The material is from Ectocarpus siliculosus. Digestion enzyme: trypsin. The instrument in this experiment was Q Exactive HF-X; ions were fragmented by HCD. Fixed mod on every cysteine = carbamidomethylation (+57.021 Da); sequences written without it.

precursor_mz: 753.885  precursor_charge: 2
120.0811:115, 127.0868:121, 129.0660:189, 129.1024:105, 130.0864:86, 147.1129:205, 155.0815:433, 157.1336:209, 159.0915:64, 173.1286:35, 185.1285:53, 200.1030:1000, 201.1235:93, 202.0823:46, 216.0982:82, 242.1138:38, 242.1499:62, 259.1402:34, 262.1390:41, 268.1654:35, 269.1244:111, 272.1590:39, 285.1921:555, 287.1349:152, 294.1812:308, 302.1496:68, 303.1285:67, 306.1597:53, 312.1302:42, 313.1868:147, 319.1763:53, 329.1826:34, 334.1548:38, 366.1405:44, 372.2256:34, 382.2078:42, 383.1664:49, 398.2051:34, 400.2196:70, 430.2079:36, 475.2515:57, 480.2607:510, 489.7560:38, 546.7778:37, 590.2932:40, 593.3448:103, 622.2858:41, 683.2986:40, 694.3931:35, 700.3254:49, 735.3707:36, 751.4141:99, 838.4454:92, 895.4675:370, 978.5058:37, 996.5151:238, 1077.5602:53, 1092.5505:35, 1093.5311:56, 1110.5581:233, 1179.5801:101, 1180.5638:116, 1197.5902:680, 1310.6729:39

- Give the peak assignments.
  120.0811 imm(F), 127.0868 a2, 129.1024 y1-H2O, 130.0864 y1-NH3, 147.1129 y1, 155.0815 b2, 262.1390 y2, 302.1496 b3, 400.2196 y4-H2O, 430.2079 b4, 475.2515 y5, 622.2858 y6, 735.3707 y7, 1077.5602 y10

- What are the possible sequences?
  GPFQTQLLM(ox)GGVDK
Estimated probability: 99%